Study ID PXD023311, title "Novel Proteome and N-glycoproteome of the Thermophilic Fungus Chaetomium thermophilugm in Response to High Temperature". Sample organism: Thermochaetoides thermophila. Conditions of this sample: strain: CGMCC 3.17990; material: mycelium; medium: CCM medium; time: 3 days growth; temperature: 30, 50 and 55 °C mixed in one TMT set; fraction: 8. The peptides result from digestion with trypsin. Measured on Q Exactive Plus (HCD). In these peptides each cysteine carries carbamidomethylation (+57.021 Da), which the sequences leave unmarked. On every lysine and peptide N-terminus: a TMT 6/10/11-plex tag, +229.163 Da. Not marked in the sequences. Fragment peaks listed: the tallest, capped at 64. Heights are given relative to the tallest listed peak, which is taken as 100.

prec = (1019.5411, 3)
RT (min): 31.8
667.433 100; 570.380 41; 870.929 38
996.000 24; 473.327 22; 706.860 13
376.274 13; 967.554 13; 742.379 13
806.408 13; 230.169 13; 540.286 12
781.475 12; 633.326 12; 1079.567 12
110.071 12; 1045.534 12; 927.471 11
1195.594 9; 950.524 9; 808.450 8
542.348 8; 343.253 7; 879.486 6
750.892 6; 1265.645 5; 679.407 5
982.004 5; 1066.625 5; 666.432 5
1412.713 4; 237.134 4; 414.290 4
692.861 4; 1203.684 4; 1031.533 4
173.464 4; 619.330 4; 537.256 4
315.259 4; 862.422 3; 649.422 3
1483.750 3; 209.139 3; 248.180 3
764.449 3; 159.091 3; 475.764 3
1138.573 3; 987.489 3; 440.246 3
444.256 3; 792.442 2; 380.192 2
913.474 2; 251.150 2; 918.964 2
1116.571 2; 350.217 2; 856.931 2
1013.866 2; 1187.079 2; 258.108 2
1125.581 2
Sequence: IAQHEAAEWFAQEIHVWNPPPK
ID confidence: firm
Close rivals: none in contention
Modifications: only the fixed ones
Theoretical neutral mass: 3055.6074 Da
Matched intensity: 92%
Protein match: N-acetyltransferase-like protein (CTHT_0036120, G0S7A1)
Location: 338-359
Protein's organism: Chaetomium thermophilum
Neutral mass: 3055.601 Da
Residues whose order the peaks leave open: none
Interpreted peaks: 667.433 is y4, 570.380 is y3, 870.929 is b13++, 996.000 is b15++, 473.327 is y2, 706.860 is b10++, 376.274 is y1, 967.554 is y6, 742.379 is b11++, 806.408 is b12++, 230.169 is tag ion, 540.286 is b8++, 781.475 is y5, 633.326 is b9++, 1079.567 is b8, 110.071 is imm. H, 1045.534 is b16++, 927.471 is b14++, 1195.594 is b18++, 950.524 is b7, 808.450 is b5, 542.348 is b3, 343.253 is b1, 879.486 is b6, 1265.645 is b9, 679.407 is b4, 1066.625 is y7, 1412.713 is b10, 237.134 is internal HV, 414.290 is b2, 1203.684 is y8, 537.256 is internal HVWN, 315.259 is a1, 862.422 is b13-NH3++, 649.422 is y4-H2O, 1483.750 is b11, 209.139 is internal HV-CO, 764.449 is y5-NH3, 159.091 is imm. W, 475.764 is b7++, 1138.573 is b17++, 987.489 is b15-NH3++, 440.246 is b6++, 380.192 is internal EIH, 251.150 is internal IH, 918.964 is b14-NH3++, 1116.571 is y17-NH3++, 350.217 is internal IHV, 1013.866 is precursor-NH3+++, 1187.079 is b18-NH3++, 258.108 is internal QE